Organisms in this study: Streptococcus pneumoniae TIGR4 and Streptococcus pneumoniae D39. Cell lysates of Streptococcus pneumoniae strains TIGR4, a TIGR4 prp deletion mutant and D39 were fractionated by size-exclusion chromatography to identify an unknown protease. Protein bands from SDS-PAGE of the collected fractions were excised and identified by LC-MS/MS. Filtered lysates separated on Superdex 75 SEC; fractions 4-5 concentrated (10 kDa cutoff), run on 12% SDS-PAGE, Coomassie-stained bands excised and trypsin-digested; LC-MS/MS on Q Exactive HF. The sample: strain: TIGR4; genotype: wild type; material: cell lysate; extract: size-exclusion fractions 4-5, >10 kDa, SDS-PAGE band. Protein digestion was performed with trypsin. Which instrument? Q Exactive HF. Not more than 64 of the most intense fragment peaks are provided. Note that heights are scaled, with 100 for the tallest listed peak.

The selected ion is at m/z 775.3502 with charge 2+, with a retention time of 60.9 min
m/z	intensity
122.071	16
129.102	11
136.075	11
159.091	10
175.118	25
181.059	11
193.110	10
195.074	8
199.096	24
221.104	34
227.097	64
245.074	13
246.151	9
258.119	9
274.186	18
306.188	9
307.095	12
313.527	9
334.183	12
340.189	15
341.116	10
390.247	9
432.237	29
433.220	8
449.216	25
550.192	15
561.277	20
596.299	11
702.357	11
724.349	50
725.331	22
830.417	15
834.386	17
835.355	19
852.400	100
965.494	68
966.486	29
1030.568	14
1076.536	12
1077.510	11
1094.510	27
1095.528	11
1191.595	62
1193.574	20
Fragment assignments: 175.118 (y1); 432.237 (y3); 561.277 (y4); 724.349 (y5); 852.400 (y6); 965.494 (y7); 1094.510 (y8); 1191.595 (y9); 596.299 (y9^2+); 245.074 (b2); 834.386 (y6-H2O); 1076.536 (y8-H2O); 1077.510 (y8-NH3); 341.116 (b3-H2O); 340.189 (internal PEI); 136.075 (imm(Y)); 159.091 (imm(W))
Rank 1: EDNPEIQYEWAR
Confidence in the match: 0.99
PTMs: none; Formula: C68H96N18O24; Share of listed intensity explained: 52%; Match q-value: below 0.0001; From protein: Oligoendopeptidase F (pepF, A0A0H2ZL72); Protein's organism: Streptococcus pneumoniae; Measured neutral mass: 1548.686 Da; Stretches of unproven order: E1-D2, W10-A11